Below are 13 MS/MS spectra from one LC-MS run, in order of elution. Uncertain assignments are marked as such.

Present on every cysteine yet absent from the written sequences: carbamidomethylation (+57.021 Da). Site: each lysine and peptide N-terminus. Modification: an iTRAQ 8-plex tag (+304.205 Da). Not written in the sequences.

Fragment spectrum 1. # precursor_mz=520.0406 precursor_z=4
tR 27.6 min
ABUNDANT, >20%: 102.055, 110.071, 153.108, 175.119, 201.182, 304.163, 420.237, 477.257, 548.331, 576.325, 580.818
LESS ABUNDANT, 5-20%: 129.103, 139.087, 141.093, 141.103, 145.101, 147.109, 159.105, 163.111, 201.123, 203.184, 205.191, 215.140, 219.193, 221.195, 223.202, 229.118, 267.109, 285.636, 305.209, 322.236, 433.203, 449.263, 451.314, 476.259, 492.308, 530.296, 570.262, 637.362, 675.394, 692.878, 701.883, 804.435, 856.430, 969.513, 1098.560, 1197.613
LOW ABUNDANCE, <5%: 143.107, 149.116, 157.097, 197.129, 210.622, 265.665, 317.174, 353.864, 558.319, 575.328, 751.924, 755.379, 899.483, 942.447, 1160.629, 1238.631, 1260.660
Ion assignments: 477.257 is b2, 576.325 is b3, 420.237 is b1, 548.331 is a3, 580.818 is y7^2, 175.119 is y1, 110.071 is Imm-H, 102.055 is Imm-E, 304.163 is y2, 637.362 is y8^2, 530.296 is y6^2, 675.394 is b4, 804.435 is b5, 701.883 is y9^2, 229.118 is int VE, 570.262 is y4, 215.140 is int IT, 201.123 is int VE-CO, 285.636 is y4^2, 692.878 is y9-H2O^2, 433.203 is y3, 129.103 is int GV-CO, 449.263 is a2, 267.109 is int HE, 1160.629 is y7, 197.129 is int IT-H2O, 353.864 is y6^3, 157.097 is int GV, 558.319 is b3-H2O
Ranking:
* DGVVEITGKHEER | very strong
Modifications: only the fixed ones
Theoretical neutral mass: 2076.1425 Da
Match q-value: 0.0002
Residues whose order the peaks leave open: G8-K9

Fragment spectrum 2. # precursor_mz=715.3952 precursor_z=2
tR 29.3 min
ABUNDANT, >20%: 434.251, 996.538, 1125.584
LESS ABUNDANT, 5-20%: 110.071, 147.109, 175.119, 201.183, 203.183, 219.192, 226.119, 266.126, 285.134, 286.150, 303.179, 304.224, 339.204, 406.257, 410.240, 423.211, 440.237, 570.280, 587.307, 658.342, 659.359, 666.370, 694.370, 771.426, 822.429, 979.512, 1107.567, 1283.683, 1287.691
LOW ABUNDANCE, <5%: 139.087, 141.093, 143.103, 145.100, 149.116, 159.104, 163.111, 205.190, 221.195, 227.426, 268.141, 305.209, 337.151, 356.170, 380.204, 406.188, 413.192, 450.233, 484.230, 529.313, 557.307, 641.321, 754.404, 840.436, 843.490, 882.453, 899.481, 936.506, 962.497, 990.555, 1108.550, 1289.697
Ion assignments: 996.538 is y8, 434.251 is b1, 110.071 is Imm-H, 175.119 is y1, 979.512 is y8-NH3, 658.342 is y5, 423.211 is y3-NH3, 226.119 is int PQ, 771.426 is y6, 406.257 is a1, 440.237 is y3, 694.370 is int PQLAFH, 266.126 is int HQ, 587.307 is y4, 303.179 is y2, 286.150 is y2-NH3, 285.134 is int FH, 339.204 is int PQL, 659.359 is b3, 570.280 is y4-NH3, 410.240 is int PQLA, 899.481 is y7, 641.321 is y5-NH3, 413.192 is int FHQ, 754.404 is y6-NH3, 843.490 is b5, 990.555 is b6, 484.230 is int AFHQ, 882.453 is y7-NH3, 557.307 is int PQLAF, 356.170 is int AFH
Ranking:
* EPQLAFHQR | very strong
Modifications: only the fixed ones
Theoretical neutral mass: 1428.7781 Da
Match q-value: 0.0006
Residues whose order the peaks leave open: none

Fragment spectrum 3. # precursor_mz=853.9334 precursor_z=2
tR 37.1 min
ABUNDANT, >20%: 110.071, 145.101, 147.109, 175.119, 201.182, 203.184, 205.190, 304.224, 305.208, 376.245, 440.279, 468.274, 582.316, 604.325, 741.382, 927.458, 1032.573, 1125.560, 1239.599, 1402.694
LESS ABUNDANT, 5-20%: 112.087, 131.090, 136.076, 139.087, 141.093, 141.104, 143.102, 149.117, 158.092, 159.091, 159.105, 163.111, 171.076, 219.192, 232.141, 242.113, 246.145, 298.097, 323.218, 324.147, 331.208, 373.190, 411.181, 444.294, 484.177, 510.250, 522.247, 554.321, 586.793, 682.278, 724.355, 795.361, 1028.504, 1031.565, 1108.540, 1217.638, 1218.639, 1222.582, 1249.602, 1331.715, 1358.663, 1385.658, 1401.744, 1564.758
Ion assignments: 1125.560 is y9, 1239.599 is y10, 582.316 is b2, 468.274 is b1, 110.071 is Imm-H, 741.382 is y6, 604.325 is y5, 175.119 is y1, 927.458 is y7, 440.279 is a1, 298.097 is int HC, 232.141 is y2, 158.092 is y1-NH3, 682.278 is int PTWHC, 724.355 is y6-NH3, 1028.504 is y8, 136.076 is Imm-Y, 1222.582 is y10-NH3, 373.190 is int CIV, 795.361 is int PTWHCI, 1108.540 is y9-NH3, 331.208 is y3, 444.294 is y4, 411.181 is int HCI, 324.147 is int WH, 484.177 is int WHC, 510.250 is int HCIV, 112.087 is Imm-R-NH3, 554.321 is a2, 159.091 is Imm-W, 522.247 is int PTWH, 1358.663 is b8-H2O
Ranking:
* YNPTWHCIVGR | very strong
Modifications: only the fixed ones
Theoretical neutral mass: 1705.8665 Da
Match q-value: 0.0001
Residues whose order the peaks leave open: none

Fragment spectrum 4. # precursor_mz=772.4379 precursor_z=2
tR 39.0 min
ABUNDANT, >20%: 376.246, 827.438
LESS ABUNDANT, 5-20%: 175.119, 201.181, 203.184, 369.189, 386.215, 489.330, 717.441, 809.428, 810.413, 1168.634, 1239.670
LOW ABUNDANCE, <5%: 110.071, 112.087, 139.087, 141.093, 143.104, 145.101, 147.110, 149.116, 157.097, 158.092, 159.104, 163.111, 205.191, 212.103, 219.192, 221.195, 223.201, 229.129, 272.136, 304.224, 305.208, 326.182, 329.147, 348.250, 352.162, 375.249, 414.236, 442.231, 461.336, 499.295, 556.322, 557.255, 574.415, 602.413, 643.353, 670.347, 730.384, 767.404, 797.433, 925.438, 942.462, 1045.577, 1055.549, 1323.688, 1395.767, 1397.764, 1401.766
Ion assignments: 827.438 is y8, 376.246 is b1, 369.189 is y3-NH3, 717.441 is b4, 489.330 is b2, 175.119 is y1, 386.215 is y3, 810.413 is y8-NH3, 1168.634 is y11, 809.428 is y8-H2O, 602.413 is b3, 942.462 is y9, 461.336 is a2, 212.103 is int PN, 272.136 is y2-NH3, 442.231 is int PSSGL, 1055.549 is y10, 348.250 is a1, 329.147 is int PSSG, 643.353 is y6, 556.322 is y5, 158.092 is y1-NH3, 112.087 is Imm-R-NH3, 730.384 is y7, 574.415 is a3, 1045.577 is b8, 925.438 is y9-NH3, 499.295 is y4
Ranking:
* ALIDPSSGLPNR | very strong
Modifications: only the fixed ones
Theoretical neutral mass: 1542.8673 Da
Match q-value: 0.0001
Residues whose order the peaks leave open: P10-N11

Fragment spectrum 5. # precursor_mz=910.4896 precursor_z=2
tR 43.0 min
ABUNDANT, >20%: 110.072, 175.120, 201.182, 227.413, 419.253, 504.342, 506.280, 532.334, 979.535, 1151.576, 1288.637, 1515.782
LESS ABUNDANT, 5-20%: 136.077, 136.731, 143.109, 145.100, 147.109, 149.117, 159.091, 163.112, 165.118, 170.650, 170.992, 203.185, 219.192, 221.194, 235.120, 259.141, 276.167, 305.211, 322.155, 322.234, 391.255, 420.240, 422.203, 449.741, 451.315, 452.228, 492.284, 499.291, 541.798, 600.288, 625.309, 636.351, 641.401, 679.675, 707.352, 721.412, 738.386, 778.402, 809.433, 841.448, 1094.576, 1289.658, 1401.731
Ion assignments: 419.253 is b1, 979.535 is y8, 1151.576 is y10, 110.072 is Imm-H, 1288.637 is y11, 175.120 is y1, 532.334 is b2, 504.342 is a2, 506.280 is b7^2, 1401.731 is y12, 541.798 is b8^2, 159.091 is Imm-W, 305.211 is cleaved tag, 625.309 is y4, 449.741 is b6^2, 259.141 is y2-NH3, 641.401 is a3, 422.203 is y3-NH3, 841.448 is b5, 276.167 is y2, 809.433 is y6, 1094.576 is y9, 136.077 is Imm-Y, 391.255 is a1, 738.386 is y5
Ranking:
* NLHGDGIALWYTR | very strong
Modifications: only the fixed ones
Theoretical neutral mass: 1818.9684 Da
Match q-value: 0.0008
Residues whose order the peaks leave open: W10-Y11

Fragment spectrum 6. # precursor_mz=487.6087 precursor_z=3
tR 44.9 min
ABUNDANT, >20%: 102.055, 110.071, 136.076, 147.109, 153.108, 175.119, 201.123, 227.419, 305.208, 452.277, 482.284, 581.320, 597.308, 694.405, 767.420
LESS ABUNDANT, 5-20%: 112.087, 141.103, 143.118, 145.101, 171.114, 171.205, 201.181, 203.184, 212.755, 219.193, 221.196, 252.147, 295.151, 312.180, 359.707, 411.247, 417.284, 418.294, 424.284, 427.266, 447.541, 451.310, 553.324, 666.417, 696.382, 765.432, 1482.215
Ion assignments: 581.320 is b2, 110.071 is Imm-H, 597.308 is y5, 175.119 is y1, 452.277 is b1, 482.284 is y4, 694.405 is b3, 102.055 is Imm-E, 767.420 is y7, 696.382 is y6, 295.151 is y2-NH3, 765.432 is b4, 553.324 is a2, 143.118 is int AV-CO, 411.247 is y3, 312.180 is y2, 171.114 is int AV, 666.417 is a3, 112.087 is Imm-R-NH3, 424.284 is a1
Ranking:
* FELAVDAVHR | very strong
Modifications: only the fixed ones
Theoretical neutral mass: 1459.8090 Da
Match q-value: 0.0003
Residues whose order the peaks leave open: none

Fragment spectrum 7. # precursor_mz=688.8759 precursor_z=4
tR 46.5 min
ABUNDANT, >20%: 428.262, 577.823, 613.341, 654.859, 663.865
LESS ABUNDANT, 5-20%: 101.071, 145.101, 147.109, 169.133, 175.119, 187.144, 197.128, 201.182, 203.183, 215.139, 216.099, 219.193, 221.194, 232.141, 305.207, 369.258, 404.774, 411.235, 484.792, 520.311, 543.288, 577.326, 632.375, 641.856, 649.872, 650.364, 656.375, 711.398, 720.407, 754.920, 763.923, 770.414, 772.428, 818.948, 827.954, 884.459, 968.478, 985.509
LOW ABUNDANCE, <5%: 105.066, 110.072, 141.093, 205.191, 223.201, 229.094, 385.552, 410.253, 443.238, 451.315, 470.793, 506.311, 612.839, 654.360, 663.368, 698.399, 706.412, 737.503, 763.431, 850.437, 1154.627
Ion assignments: 428.262 is y4, 577.823 is b5^2, 654.859 is b7-H2O^2, 663.865 is b7^2, 613.341 is b6^2, 754.920 is b9-H2O^2, 543.288 is y5, 985.509 is y9, 101.071 is Imm-Q, 216.099 is int SQ, 369.258 is b1^2, 884.459 is y8, 175.119 is y1, 720.407 is b8^2, 404.774 is b2^2, 763.923 is b9^2, 484.792 is b3^2, 770.414 is y7, 656.375 is y6, 711.398 is b8-H2O^2, 197.128 is int PV, 232.141 is y2, 169.133 is int PV-CO, 818.948 is b10-H2O^2, 827.954 is b10^2, 520.311 is b4^2, 215.139 is int TL, 411.235 is y4-NH3, 968.478 is y9-NH3, 187.144 is int TL-CO, 737.503 is b1, 410.253 is y4-H2O, 229.094 is int NN, 1154.627 is b5
Ranking:
* KACADATLSQITNNIDPVGR | very strong
Modifications: only the fixed ones
Theoretical neutral mass: 2751.4799 Da
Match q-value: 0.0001
Protein's organism: Capra hircus
Residues whose order the peaks leave open: P17-V18

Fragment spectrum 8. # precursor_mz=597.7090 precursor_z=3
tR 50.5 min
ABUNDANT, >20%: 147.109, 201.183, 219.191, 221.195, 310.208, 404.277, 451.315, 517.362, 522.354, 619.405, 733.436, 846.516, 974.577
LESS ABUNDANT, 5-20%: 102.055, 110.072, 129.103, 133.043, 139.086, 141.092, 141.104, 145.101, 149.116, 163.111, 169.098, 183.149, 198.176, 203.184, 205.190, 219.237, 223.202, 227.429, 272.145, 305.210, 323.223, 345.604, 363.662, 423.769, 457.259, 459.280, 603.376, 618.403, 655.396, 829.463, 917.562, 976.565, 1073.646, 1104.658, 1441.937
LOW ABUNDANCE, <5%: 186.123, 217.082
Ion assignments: 733.436 is b4, 619.405 is y3, 404.277 is b1, 451.315 is y1, 974.577 is b7, 522.354 is y2, 517.362 is b2, 846.516 is b5, 310.208 is y3^2, 305.210 is cleaved tag, 917.562 is b6, 1073.646 is b8, 169.098 is int PA, 618.403 is b3, 217.082 is int TD
Ranking:
* VITDIAGVVPAK | very strong
Modifications: only the fixed ones
Theoretical neutral mass: 1790.1127 Da
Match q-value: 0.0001
Residues whose order the peaks leave open: none

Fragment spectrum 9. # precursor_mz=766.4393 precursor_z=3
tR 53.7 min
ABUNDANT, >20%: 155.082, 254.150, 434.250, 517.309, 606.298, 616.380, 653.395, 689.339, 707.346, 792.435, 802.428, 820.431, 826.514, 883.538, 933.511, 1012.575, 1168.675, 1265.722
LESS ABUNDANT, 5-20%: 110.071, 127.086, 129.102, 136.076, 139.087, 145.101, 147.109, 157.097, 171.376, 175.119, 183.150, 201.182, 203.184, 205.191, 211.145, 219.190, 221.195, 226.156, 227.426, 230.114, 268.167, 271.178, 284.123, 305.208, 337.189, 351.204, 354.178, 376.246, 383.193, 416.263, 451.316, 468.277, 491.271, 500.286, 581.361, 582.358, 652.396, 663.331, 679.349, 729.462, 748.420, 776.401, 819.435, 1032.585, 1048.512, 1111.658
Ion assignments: 820.431 is b5, 707.346 is b4, 883.538 is y8, 155.082 is int PG, 1265.722 is y12, 933.511 is b6, 606.298 is b3, 826.514 is y7, 1012.575 is y9, 689.339 is b4-H2O, 254.150 is int VPG, 1168.675 is y11, 616.380 is y5, 792.435 is a5, 434.250 is b1, 802.428 is b5-H2O, 517.309 is y4, 175.119 is y1, 1032.585 is b7, 383.193 is int PGVE, 183.150 is int PI-CO, 127.086 is int PG-CO, 729.462 is y6, 129.102 is int GV-CO, 268.167 is int GPI, 500.286 is y4-NH3, 157.097 is int GV, 491.271 is b2, 211.145 is int PI, 1111.658 is y10, 230.114 is int TQ, 271.178 is y2-NH3, 416.263 is y3, 284.123 is int EGP
Ranking:
* EGDTIIVPGVEGPIVTQIR | very strong
Modifications: only the fixed ones
Theoretical neutral mass: 2296.2945 Da
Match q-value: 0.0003
Protein's organism: Capra hircus
Residues whose order the peaks leave open: Q17-I18

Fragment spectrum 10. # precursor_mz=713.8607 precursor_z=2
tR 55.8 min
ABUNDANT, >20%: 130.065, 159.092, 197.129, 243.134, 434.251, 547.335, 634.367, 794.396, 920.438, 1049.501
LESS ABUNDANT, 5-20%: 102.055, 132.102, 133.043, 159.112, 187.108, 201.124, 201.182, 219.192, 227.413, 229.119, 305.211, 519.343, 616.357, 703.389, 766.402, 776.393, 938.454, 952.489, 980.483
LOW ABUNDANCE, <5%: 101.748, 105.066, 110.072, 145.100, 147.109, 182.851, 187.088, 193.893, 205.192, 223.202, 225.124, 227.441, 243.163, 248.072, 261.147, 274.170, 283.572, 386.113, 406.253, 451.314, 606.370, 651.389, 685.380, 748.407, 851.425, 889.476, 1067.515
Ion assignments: 434.251 is b1, 243.134 is y2-H2O, 159.092 is Imm-W, 547.335 is b2, 794.396 is b4, 1049.501 is b6-H2O, 634.367 is b3, 132.102 is y1, 616.357 is b3-H2O, 766.402 is a4, 159.112 is int SV-CO, 133.043 is Imm-C(cam), 776.393 is b4-H2O, 201.124 is int IS, 952.489 is a5, 187.108 is int SV, 519.343 is a2, 102.055 is Imm-E, 229.119 is int VE, 980.483 is b5, 305.211 is cleaved tag, 1067.515 is b6, 261.147 is y2, 248.072 is int SC, 606.370 is a3, 406.253 is a1
Ranking:
* EISCWSVEL | very strong
Modifications: only the fixed ones
Theoretical neutral mass: 1425.7117 Da
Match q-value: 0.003
Residues whose order the peaks leave open: none

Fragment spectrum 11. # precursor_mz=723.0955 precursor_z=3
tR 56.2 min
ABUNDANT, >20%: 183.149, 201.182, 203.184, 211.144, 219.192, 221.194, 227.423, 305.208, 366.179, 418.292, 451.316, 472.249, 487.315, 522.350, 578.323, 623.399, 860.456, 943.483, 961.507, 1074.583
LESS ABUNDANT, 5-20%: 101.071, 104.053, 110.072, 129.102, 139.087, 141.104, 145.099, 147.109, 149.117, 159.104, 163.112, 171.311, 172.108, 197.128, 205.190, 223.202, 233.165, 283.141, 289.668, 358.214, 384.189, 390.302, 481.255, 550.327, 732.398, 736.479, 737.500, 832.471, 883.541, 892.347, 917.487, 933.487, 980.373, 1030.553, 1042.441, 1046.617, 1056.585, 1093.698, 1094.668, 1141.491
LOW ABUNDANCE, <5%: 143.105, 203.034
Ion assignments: 578.323 is b2, 418.292 is b1, 183.149 is int LP-CO, 211.144 is int LP, 623.399 is y3, 451.316 is y1, 522.350 is y2, 943.483 is b6-H2O, 860.456 is b5, 961.507 is b6, 1074.583 is b7, 305.208 is cleaved tag, 736.479 is y4, 732.398 is b4, 550.327 is a2, 1093.698 is y7, 101.071 is Imm-Q, 883.541 is y5, 390.302 is a1, 1056.585 is b7-H2O
Ranking:
* LCPGQTLPLFLTAK | very strong
Modifications: only the fixed ones
Theoretical neutral mass: 2166.2696 Da
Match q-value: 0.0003
Residues whose order the peaks leave open: P3-G4, P8-L9

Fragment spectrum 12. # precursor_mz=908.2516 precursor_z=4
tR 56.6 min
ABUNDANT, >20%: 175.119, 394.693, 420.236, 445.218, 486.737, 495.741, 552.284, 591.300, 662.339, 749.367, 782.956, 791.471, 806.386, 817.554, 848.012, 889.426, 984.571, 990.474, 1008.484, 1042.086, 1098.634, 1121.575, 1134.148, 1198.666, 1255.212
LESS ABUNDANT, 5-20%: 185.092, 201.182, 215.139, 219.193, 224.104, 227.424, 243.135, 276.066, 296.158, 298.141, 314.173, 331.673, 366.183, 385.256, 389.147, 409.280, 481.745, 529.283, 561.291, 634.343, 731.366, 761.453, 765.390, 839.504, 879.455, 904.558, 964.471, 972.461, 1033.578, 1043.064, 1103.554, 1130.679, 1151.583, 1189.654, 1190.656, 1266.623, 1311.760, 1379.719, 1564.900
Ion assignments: 791.471 is y11^2, 817.554 is y4, 984.571 is y14^2, 990.474 is b8-H2O, 1042.086 is y15^2, 1008.484 is b8, 1198.666 is y18^2, 662.339 is b4, 782.956 is y11-NH3^2, 1134.148 is y17^2, 591.300 is b3, 848.012 is y12^2, 1121.575 is b9, 749.367 is b5, 1098.634 is y16^2, 175.119 is y1, 1255.212 is y19^2, 889.426 is b7-H2O, 420.236 is b1, 806.386 is b6, 904.558 is y13^2, 243.135 is int LE, 389.147 is int LDC, 1130.679 is y7, 1564.900 is y11-NH3, 385.256 is y3, 1103.554 is b9-H2O, 215.139 is int TL, 276.066 is int DC, 314.173 is int LEA, 1189.654 is y18-H2O^2, 409.280 is y4^2, 1033.578 is y15-NH3^2, 634.343 is a4, 839.504 is y12-NH3^2, 296.158 is int PPT, 1311.760 is y20^2, 731.366 is b5-H2O
Ranking:
* DGNASGTTLLEALDCILPPTRPTDKPLR | very strong
Modifications: only the fixed ones
Theoretical neutral mass: 3628.9708 Da
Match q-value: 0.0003
Residues whose order the peaks leave open: G2-N3, P18-R21, P22-D24, P26-L27

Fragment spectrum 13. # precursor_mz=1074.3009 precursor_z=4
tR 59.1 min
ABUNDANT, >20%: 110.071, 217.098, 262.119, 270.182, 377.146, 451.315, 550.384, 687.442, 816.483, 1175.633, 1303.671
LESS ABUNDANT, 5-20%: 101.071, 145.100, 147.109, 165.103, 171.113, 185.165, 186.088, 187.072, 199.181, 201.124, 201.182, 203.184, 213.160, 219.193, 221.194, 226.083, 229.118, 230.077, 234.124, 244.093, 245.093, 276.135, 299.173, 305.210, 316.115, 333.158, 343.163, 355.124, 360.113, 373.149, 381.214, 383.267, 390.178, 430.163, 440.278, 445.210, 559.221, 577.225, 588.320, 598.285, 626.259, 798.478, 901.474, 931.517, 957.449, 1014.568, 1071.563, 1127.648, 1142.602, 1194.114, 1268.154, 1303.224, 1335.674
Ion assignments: 451.315 is y1, 550.384 is y2, 1175.633 is y7, 270.182 is int GLV, 687.442 is y3, 816.483 is y4, 110.071 is Imm-H, 299.173 is int QGL, 101.071 is Imm-Q, 588.320 is y7^2, 383.267 is int GLVL, 1335.674 is y8, 931.517 is y5, 316.115 is int GEE, 798.478 is y4-H2O, 343.163 is int NDL, 305.210 is cleaved tag, 390.178 is int NFQ
Ranking:
* FNDLGEENFQGLVLIAFSQYLQQCPFDEHVK | weak

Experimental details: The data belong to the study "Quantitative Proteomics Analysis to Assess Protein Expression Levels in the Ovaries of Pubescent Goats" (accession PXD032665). Source species: Capra hircus. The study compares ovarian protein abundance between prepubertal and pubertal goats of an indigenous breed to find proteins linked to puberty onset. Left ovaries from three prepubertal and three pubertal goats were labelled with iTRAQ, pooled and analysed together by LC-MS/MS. The proteins had been digested by trypsin. Acquisition was done on Q Exactive HF.